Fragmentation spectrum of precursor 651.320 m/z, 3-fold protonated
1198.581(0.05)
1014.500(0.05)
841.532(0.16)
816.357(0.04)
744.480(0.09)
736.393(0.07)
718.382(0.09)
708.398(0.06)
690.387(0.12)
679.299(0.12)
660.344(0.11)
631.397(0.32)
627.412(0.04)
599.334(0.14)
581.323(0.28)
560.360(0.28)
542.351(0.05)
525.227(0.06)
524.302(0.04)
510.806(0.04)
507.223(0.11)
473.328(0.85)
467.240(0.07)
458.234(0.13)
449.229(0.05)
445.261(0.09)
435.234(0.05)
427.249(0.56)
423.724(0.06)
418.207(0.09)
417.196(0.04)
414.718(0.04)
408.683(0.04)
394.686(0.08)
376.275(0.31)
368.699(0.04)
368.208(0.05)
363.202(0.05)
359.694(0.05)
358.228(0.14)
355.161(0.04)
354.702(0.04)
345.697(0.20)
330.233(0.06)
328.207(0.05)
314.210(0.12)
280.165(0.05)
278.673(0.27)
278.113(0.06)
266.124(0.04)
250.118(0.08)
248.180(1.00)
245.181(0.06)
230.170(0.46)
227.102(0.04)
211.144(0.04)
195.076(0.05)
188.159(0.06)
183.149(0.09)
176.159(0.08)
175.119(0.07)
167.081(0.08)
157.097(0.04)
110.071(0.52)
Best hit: (tmt)-QS(ph)PGHQS(ph)PLASPK(tmt)
Est. probability: 0.99
Not ruled out: nothing close
Modified residues: a TMT 6/10/11-plex tag on the N-terminus, phosphorylation on S2, phosphorylation on S7 and a TMT 6/10/11-plex tag on K13 | Elemental formula: C73[13C]8H134N20[15N]2O29P2 | Matched intensity: 55% | Cleavages seen: 10 of 12 | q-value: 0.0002 | From protein: Zinc finger protein 687 (ZNF687, Q8N1G0) | Taxon: Homo sapiens
Annotated peaks: 110.071 -> immonium H, 183.149 -> int PL-CO, 211.144 -> int PL, 230.170 -> tag ion, 266.124 -> int HQ, 330.233 -> a1, 358.228 -> b1, 359.694 -> b5-H3PO4²⁺, 376.275 -> y1, 408.683 -> b5²⁺, 423.724 -> b6-H3PO4²⁺, 427.249 -> b2-H3PO4, 473.328 -> y2, 524.302 -> b3-H3PO4, 525.227 -> b2, 542.351 -> y3-H2O, 560.360 -> y3, 581.323 -> b4-H3PO4, 631.397 -> y4, 679.299 -> b4, 718.382 -> b5-H3PO4, 744.480 -> y5, 816.357 -> b5, 841.532 -> y6

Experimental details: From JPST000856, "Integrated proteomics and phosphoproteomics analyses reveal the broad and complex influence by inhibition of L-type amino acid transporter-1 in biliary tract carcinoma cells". The sample derives from Homo sapiens. Sample conditions: strain: KKU-213; material: biliary tract cancer cells; extract: IMAC phosphopeptide enrichment. Proteins were subjected to digestion with trypsin. Recorded on Q Exactive.